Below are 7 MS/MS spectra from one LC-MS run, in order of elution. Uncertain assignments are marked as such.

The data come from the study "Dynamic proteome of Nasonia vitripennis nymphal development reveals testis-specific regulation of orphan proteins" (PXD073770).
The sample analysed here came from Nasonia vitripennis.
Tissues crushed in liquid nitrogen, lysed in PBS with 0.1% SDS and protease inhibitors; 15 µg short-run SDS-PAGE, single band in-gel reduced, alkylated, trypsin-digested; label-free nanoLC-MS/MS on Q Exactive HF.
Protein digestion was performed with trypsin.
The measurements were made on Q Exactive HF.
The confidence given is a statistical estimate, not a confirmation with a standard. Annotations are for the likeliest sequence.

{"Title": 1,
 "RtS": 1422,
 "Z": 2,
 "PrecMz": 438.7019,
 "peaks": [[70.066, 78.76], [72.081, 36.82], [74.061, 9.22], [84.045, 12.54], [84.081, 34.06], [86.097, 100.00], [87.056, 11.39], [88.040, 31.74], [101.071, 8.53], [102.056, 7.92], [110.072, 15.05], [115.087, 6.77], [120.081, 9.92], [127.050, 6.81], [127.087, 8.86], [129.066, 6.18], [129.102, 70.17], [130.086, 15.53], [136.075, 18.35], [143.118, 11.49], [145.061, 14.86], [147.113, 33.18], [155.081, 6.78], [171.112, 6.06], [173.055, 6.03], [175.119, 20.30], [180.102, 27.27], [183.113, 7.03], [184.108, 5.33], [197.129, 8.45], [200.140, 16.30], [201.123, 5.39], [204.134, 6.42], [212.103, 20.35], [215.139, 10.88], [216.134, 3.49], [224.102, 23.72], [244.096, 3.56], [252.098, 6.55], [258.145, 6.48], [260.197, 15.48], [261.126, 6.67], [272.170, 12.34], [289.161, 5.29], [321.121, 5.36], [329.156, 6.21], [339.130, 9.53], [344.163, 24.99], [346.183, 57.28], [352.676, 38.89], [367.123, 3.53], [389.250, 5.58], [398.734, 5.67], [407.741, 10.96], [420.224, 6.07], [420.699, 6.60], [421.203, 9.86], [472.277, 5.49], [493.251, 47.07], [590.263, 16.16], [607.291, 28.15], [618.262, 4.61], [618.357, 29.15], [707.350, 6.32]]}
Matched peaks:
- immonium P, 70.066
- y3, 346.183
- y4, 493.251
- y6 2+, 352.676
- a1, 88.040
- y5, 607.291
- y6-NH3 2+, 344.163
- y1, 175.119
- y5-NH3, 590.263
- a2, 145.061
- immonium N, 87.056
- immonium F, 120.081
- b3-H2O, 252.098
- y3-NH3, 329.156
- b2, 173.055
- y2, 289.161
- b4-NH3, 367.123
Candidate sequences:
  DGPNFGNR | fairly high
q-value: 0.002 | Residues whose order the peaks leave open: D1-G2

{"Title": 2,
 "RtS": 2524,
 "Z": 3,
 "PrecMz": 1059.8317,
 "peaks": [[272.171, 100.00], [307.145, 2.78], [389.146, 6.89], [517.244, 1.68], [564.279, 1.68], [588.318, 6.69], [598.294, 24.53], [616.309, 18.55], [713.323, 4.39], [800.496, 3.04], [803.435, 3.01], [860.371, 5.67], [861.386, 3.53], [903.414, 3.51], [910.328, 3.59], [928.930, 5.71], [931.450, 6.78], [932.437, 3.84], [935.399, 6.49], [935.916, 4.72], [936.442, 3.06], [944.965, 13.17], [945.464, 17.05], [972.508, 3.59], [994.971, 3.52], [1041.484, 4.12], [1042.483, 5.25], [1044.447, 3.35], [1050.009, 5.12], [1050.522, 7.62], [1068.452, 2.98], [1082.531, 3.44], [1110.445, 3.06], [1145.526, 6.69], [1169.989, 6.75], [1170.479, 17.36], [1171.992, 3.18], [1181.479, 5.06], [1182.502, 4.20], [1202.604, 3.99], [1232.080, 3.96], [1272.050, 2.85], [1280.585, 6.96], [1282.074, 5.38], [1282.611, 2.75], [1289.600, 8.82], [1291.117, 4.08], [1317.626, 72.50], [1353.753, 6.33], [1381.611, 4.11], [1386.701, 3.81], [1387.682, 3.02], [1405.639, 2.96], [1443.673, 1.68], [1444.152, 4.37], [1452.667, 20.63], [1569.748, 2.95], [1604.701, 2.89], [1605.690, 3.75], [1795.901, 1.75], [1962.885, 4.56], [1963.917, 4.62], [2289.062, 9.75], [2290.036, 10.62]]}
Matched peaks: -
Candidate sequences: unassigned

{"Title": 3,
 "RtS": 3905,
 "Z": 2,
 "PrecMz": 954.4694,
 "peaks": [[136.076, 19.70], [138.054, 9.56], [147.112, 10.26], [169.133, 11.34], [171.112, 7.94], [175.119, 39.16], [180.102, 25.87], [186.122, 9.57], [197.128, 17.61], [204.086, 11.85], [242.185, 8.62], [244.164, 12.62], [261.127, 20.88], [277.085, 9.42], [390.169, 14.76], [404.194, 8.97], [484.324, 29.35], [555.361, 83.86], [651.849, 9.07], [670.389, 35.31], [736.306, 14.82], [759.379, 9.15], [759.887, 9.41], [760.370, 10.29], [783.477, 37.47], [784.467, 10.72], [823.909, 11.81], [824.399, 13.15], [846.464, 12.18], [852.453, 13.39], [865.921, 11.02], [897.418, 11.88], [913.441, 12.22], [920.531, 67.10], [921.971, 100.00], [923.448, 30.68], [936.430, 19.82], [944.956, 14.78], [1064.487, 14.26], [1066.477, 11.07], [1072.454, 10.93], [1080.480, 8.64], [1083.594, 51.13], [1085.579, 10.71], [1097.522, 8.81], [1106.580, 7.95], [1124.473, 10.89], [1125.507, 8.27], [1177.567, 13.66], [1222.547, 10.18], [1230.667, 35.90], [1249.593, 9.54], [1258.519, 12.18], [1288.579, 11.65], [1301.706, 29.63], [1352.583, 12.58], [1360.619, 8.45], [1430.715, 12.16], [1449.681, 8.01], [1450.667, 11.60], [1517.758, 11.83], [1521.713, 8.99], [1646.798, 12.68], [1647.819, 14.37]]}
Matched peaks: -
Candidate sequences: unknown
Seems to contain ions of: IM[Oxidation]ESEAFYHLDAPVIR/2 at m/z 953.97, with y1 175.119, b2 261.127, b3 390.169, y4 484.324, y5 555.361, y6 670.389, y7 783.477, y8 920.531, y9 1083.594, b9 1124.473, y10 1230.667, y11 1301.706, b11 1352.583

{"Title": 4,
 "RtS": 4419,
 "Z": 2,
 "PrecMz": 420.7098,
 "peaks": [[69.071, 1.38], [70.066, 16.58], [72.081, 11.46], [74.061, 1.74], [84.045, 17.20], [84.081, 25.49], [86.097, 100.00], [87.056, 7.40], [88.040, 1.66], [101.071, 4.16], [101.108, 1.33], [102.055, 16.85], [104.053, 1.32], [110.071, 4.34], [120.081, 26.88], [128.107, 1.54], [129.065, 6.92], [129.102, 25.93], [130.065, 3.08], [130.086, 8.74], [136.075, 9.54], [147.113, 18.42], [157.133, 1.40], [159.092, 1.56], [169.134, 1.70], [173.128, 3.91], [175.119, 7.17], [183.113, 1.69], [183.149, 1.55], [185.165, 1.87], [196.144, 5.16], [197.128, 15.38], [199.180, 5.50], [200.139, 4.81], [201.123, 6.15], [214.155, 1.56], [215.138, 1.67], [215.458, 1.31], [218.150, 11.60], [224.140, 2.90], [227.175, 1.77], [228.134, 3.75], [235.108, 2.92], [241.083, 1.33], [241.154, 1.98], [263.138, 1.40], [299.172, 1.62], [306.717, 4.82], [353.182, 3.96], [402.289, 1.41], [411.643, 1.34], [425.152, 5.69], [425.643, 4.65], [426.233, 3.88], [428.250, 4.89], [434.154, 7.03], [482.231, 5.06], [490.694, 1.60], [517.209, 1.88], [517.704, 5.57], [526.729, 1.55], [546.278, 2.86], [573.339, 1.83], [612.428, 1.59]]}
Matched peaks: -
Candidate sequences: no reliable match

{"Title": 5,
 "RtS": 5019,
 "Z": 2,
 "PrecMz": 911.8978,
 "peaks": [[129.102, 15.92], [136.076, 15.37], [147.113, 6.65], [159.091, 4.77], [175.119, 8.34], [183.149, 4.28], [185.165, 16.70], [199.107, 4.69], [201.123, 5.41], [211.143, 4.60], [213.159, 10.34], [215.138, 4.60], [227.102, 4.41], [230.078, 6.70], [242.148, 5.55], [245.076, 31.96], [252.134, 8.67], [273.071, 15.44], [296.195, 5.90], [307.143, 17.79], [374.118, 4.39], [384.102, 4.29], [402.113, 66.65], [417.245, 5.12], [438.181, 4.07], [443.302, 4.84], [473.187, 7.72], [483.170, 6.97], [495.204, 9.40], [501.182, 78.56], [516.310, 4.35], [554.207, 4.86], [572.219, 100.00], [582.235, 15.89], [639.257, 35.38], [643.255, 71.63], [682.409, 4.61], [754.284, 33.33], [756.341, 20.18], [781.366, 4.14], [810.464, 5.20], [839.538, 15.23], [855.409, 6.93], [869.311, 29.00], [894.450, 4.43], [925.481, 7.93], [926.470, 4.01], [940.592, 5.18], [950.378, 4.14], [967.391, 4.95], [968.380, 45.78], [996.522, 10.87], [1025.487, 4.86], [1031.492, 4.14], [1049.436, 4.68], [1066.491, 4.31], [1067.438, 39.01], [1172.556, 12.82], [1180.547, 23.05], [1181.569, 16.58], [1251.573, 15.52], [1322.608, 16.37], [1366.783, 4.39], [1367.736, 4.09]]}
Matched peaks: -
Candidate sequences: not identified

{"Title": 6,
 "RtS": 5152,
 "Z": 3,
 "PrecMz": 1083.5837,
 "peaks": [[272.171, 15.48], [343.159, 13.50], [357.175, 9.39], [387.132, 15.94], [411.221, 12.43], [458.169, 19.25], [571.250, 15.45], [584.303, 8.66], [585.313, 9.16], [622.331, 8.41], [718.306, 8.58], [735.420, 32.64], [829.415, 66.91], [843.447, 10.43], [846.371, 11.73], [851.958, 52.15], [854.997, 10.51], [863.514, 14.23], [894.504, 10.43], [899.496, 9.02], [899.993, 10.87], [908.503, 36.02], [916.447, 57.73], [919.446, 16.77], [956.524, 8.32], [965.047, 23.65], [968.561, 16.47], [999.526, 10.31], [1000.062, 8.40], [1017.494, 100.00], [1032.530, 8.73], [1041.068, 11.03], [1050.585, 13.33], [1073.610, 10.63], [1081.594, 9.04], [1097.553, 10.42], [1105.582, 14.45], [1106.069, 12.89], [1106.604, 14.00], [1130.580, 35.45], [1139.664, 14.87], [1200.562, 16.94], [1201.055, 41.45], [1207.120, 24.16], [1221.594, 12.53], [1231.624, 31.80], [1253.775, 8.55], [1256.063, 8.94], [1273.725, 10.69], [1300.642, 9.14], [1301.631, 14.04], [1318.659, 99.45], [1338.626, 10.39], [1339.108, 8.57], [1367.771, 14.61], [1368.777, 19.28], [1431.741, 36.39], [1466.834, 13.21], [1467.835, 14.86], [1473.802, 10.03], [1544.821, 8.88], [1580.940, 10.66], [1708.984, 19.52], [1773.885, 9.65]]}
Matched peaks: -
Candidate sequences: no peptide assigned

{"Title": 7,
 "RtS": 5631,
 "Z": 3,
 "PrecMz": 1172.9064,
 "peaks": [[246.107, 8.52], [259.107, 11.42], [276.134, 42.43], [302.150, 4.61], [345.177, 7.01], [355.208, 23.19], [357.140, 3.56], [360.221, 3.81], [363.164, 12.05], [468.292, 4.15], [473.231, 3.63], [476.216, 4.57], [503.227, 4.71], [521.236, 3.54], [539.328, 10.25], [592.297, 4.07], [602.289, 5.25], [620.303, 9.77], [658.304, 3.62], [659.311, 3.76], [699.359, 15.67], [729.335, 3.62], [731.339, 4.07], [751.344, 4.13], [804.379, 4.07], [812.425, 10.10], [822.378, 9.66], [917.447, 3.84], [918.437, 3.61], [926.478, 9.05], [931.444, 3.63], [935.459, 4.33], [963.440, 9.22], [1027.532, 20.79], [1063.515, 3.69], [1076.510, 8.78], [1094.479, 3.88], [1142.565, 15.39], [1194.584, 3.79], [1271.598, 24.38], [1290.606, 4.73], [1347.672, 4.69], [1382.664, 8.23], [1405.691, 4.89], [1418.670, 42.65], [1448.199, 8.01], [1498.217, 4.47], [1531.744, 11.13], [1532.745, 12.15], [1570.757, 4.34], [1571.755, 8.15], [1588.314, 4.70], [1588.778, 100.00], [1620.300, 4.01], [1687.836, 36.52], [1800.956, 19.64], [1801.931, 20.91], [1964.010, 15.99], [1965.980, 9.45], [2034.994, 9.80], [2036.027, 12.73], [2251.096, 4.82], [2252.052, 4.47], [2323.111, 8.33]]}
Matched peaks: -
Candidate sequences: no peptide assigned
Seems to contain ions of: FQSSAVMALQEASEAYLVGLFEDTNLC[Carbamidomethyl]AIHAK/3 at m/z 1171.91, with b2 276.134, y3 355.208, b3 363.164, y4 468.292, b5 521.236, y5 539.328, b6 620.303, y6 699.359, b7 751.344, b8 822.378, b9 935.459, y9 1027.532, y10 1142.565, y11 1271.598, y12 1418.670, y14 1588.778, y15 1687.836, y20 2251.096